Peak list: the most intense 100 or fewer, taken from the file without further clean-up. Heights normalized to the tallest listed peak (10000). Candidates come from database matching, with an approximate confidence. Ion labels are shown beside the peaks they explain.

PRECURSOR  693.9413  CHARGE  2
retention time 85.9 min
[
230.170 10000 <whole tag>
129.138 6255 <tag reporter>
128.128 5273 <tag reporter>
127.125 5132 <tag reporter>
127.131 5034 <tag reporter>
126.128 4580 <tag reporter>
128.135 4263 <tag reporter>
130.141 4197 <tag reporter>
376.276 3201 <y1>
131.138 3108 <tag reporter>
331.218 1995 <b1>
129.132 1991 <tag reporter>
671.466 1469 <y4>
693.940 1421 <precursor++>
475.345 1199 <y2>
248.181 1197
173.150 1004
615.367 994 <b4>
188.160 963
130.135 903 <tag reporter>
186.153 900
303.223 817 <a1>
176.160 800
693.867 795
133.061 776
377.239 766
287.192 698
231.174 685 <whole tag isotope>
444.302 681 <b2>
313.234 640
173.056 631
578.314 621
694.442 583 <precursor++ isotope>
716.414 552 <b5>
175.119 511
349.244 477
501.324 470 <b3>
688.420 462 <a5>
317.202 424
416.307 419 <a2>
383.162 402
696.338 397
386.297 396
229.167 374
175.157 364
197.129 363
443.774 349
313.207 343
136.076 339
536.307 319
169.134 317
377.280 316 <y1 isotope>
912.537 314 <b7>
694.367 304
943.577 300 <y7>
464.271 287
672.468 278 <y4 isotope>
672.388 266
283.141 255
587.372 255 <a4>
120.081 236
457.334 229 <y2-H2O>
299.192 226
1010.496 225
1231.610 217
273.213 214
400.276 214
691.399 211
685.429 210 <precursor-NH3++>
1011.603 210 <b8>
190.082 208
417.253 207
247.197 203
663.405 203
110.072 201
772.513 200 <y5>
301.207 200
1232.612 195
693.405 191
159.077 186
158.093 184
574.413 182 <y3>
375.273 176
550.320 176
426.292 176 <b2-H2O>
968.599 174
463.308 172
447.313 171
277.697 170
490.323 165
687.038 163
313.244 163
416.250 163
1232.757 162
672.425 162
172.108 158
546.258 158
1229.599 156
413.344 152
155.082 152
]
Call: (tmt)-TIGNTPVVK(tmt) 99%
PTMs: a TMT 6/10/11-plex tag on the N-terminus and a TMT 6/10/11-plex tag on K9
Precursor error: +2.3 ppm
Share of listed intensity explained: 75%
Precursor neutral mass: 1385.868 Da
Peptide ends: one end was not made by the enzyme
Stretches of unproven order: none

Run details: Organism(s): Emiliania huxleyi. Protease for the digest: trypsin. Spectra were acquired by HCD fragmentation; the instrument was Q Exactive HF.